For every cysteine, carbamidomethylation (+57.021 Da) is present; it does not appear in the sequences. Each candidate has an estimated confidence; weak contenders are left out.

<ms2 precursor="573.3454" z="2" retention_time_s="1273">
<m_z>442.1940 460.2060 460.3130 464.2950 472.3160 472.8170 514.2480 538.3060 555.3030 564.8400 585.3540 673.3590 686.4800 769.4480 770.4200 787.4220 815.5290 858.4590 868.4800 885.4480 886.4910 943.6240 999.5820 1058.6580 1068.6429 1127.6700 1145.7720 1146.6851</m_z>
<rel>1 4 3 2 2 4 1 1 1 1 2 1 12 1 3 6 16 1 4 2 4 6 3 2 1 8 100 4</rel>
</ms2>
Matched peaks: 460.3130: y4, 686.4800: y6, 815.5290: y7, 943.6240: y8, 472.3160: y8(2+), 1058.6580: y9, 460.2060: b4, 787.4220: b7, 886.4910: b8, 999.5820: b9, 442.1940: b4-H2O, 868.4800: b8-H2O, 564.8400: prec-NH3(2+)
Best candidate: SDKEILTVLK 0.99
Modifications: none
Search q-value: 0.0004
Observed mass: 1144.676 Da

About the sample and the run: Sample species: Phytophthora nicotianae. Cleaved with trypsin. Instrument | timsTOF Pro.